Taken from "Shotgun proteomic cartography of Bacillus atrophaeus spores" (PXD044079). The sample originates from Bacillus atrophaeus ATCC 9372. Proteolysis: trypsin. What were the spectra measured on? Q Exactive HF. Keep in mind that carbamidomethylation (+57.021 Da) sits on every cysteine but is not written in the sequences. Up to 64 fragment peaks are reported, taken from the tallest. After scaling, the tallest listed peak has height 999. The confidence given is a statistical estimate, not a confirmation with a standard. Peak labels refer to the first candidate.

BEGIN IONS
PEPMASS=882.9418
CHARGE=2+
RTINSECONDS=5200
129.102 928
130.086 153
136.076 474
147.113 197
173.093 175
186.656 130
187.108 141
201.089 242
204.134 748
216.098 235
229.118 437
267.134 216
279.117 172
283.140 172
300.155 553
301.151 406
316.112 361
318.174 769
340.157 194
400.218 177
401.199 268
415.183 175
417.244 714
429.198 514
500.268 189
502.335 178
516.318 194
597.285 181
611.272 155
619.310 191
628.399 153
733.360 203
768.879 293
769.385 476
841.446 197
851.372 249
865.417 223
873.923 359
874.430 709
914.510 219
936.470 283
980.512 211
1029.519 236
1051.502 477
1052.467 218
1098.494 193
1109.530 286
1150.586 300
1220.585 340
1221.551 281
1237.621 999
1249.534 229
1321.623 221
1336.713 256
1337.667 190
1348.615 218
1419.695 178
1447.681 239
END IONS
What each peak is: 1237.62 (y12); 129.10 (y1-H2O); 318.17 (y3); 204.13 (y2); 417.24 (y4); 874.43 (parent-NH3^2+); 300.16 (b3); 429.20 (b4); 1051.50 (y10); 769.39 (y15^2+ iso1); 229.12 (b2); 301.15 (y3-NH3); 316.11 (internal DAE); 873.92 (parent-H2O^2+); 1220.59 (y12-NH3); 1150.59 (y11); 768.88 (y15^2+); 401.20 (a4); 851.37 (b8); 201.09 (internal AE); 1447.68 (b14); 914.51 (y9); 1348.62 (b13); 733.36 (y14^2+); 147.11 (y1); 516.32 (y5); 619.31 (y12^2+); 597.29 (b6-H2O); 400.22 (y4-NH3); 415.18 (internal DAEV); 173.09 (internal AE-CO); 130.09 (y1-NH3); 187.11 (y2-NH3)
Peptide candidates:
* LDAEVSVDGNNLVVNGK, carrying a sodium ion in place of a proton (+21.982 Da) at an undetermined site (probable)
From protein: Glyceraldehyde-3-phosphate dehydrogenase (BATR1942_14955, A0ABM5M1G9)
Location: 54-70
Measured neutral mass: 1763.869 Da